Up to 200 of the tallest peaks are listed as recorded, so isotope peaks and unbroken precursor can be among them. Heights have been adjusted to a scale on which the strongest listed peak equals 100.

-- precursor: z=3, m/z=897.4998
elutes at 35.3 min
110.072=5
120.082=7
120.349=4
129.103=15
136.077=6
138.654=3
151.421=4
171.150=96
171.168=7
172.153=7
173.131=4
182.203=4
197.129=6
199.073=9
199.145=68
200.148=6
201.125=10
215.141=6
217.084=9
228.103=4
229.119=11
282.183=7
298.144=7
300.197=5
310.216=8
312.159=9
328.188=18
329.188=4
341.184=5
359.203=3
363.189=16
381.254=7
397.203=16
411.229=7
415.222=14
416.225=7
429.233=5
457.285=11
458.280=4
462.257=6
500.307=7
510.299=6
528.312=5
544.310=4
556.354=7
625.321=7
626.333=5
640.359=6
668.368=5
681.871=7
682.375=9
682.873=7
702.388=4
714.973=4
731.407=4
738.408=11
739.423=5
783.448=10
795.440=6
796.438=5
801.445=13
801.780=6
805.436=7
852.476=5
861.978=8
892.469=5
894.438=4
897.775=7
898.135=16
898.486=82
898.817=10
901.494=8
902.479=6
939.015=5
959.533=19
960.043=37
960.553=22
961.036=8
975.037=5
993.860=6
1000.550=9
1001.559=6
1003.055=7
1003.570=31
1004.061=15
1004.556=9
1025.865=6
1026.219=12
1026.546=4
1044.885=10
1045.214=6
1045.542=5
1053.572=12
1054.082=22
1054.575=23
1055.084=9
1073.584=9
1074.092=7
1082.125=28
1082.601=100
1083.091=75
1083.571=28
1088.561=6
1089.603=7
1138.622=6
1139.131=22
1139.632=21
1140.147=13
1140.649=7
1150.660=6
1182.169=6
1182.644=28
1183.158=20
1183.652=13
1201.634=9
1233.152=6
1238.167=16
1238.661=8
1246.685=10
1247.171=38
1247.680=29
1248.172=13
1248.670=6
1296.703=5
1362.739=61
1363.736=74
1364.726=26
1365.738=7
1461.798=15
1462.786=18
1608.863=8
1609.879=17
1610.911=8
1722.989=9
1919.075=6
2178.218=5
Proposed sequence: VVESLGTSPVLFVPDKNLGLYVSEK (0.99)
Intensity explained: 50%
Order not shown by the fragments: P9-L11, P14-D15, K16-L18, S23-K25
Peaks accounted for: 120.082 = imm(F), 129.103 = y1-H2O, 136.077 = imm(Y), 171.150 = a2, 172.153 = a2 isotope, 173.131 = SL-CO internal, 197.129 = PV internal, 199.073 = ES-H2O internal, 199.145 = b2, 200.148 = b2 isotope, 201.125 = SL internal, 217.084 = ES internal, 229.119 = VE internal, 300.197 = a3, 310.216 = PVL internal, 312.159 = VPD internal, 328.188 = b3, 341.184 = PDK internal, 363.189 = y3, 397.203 = b4-H2O, 415.222 = b4, 416.225 = b4 isotope, 457.285 = PVLF internal, 462.257 = y4, 500.307 = a5, 510.299 = b5-H2O, 528.312 = b5, 556.354 = PVLFV internal, 625.321 = y5, 668.368 = b7-H2O, 681.871 = y12 2+, 682.375 = y12 2+ isotope, 682.873 = y12 2+ 2nd isotope, 731.407 = y13 2+, 738.408 = y6, 795.440 = y7, 796.438 = y7 isotope, 852.476 = y15-H2O 2+, 959.533 = y17 2+, 960.043 = y17 2+ isotope, 1003.055 = y18 2+, 1053.572 = y19 2+, 1054.082 = y19 2+ isotope, 1054.575 = y19 2+ 2nd isotope, 1055.084 = y19 2+ 3rd isotope, 1073.584 = y20-NH3 2+, 1074.092 = y20-NH3 2+ isotope, 1082.601 = b11, 1138.622 = y21 2+, 1150.660 = y10, 1182.169 = y22 2+, 1238.167 = y23-NH3 2+, 1238.661 = y23-NH3 2+ isotope, 1246.685 = y23 2+, 1362.739 = y12, 1363.736 = y12 isotope, 1461.798 = y13, 1608.863 = y14

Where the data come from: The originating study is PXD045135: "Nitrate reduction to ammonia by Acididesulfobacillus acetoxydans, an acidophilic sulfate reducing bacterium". The sample was taken from Acididesulfobacillus acetoxydans. Recorded for this sample: strain: DSM 29876; material: cells; medium: anoxic basal medium with glycerol and yeast extract; time: mid-exponential phase; treatment: nitrate as electron acceptor (20 mM nitrate). Cleavage enzyme: trypsin. Acquisition details: instrument Orbitrap Exploris 480, fragmentation HCD.